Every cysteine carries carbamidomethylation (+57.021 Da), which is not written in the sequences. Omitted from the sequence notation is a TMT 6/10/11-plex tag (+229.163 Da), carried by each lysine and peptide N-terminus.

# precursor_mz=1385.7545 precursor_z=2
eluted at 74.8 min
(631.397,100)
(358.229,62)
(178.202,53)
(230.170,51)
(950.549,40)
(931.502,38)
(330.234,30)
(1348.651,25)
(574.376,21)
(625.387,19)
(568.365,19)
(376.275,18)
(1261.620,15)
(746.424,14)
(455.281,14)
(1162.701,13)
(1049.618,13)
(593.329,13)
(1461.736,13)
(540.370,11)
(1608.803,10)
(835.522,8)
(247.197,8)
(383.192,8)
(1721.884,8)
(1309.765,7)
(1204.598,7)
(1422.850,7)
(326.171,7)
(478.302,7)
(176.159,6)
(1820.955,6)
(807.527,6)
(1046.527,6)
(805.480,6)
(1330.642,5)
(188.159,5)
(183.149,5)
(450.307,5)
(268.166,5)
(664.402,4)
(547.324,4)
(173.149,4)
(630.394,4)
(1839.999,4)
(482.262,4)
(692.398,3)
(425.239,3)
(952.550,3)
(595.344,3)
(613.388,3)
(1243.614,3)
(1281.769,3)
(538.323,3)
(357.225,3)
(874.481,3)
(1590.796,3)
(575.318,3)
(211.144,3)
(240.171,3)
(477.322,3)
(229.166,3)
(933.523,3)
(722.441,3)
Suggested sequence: QPLGPIDVLFLSGGTDGQDGPTK [firm]
Modifications: only the fixed ones | Molecular formula: C118[13C]8H202N28[15N]2O39 | Precursor error: -0.4 ppm | Stretches of unproven order: G14-T15
Assignments: y4 631.397; b1 358.229; whole tag 230.170; b7 950.549; y7 931.502; a1 330.234; y12 1348.651; y3 574.376; b4 625.387; b3 568.365; y1 376.275; y11 1261.620; y5 746.424; b2 455.281; b9 1162.701; b8 1049.618; int PLGPID 593.329; y13 1461.736; a3 540.370; y14 1608.803; b6 835.522; int GPID 383.192; y15 1721.884; b10 1309.765; y10 1204.598; b11 1422.850; int PID 326.171; int PLGPI 478.302; y16 1820.955; a6 807.527; y8 1046.527; y12-18 1330.642; int PL-28 183.149; int PLG 268.166; b16 1839.999; int PIDV 425.239; y4-18 613.388; y11-18 1243.614; a10 1281.769; int PIDVL 538.323; y6 874.481; y14-18 1590.796; int PL 211.144; y2 477.322; b7-17 933.523; b5 722.441

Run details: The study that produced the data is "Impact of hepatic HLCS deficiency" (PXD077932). The sample was prepared from Mus musculus. Sample details: run type: fraction series; material: liver; genotype: Hlcs floxed; time: 24 h fasted; tmt mix: eGFP-injected control and iCre-injected Hlcs liver knockout; fraction: 9. Protease used: trypsin. Acquired on Orbitrap Fusion Lumos with HCD.